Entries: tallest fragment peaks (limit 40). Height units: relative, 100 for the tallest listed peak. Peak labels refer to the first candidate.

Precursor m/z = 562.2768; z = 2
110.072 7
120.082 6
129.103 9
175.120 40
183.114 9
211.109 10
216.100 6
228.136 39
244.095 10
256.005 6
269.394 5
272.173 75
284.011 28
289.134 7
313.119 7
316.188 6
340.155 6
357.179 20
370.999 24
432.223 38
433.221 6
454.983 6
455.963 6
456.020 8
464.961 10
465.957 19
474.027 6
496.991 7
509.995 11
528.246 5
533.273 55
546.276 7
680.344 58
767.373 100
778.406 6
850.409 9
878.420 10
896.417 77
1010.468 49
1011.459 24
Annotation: 175.120: y1 +R, 432.223: y4 +GAE, 533.273: y5 +T, 680.344: y6 +F, 767.373: y7 +S, 896.417: y8 +Q[Deamidated], 1010.468: y9 +N, 228.136: b2 +IN, 357.179: b3 +Q[Deamidated], 211.109: b2-NH3, 340.155: b3-NH3, 216.100: internal NQ[Deamidated]-CO, 244.095: internal NQ[Deamidated], 120.082: F immonium
Proposed sequence: INQ[Deamidated]SFTGAER, firm
Mods: deamidation on Q3 | Elemental formula: C47H74N14O18 | Intensity explained: 61% | Protein match: IQ motif and ubiquitin-like domain-containing protein (IQUB, Q8NA54) | Organism: Homo sapiens | Precursor neutral mass: 1122.539 Da

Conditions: Source organism: Homo sapiens. The proteins were cleaved with trypsin. Fragmented using HCD.